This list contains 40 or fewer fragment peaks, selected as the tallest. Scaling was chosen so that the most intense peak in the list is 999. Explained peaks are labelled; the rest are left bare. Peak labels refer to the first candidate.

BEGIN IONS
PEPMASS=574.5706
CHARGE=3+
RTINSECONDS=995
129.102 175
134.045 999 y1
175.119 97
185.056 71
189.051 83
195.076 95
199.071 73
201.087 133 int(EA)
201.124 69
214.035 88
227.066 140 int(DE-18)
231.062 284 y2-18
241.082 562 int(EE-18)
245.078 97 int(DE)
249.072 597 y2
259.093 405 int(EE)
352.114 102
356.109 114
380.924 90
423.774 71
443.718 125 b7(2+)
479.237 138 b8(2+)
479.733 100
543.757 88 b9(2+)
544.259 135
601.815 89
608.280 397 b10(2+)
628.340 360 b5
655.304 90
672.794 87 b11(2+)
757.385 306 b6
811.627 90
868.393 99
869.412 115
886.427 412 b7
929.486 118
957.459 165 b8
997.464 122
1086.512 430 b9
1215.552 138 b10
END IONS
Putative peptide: KRDLDEEAEEEEDD [0.99]
Mods: none; Calculated mass: 1720.6911 Da; Matched intensity: 74%; Backbone bonds with an ion: 9 of 13; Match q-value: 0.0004; Precursor neutral mass: 1720.690 Da

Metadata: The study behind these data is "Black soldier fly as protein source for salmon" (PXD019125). Organism of origin: Salmo salar. Digestion was done with trypsin. MS instrument: Q Exactive | fragmentation: HCD.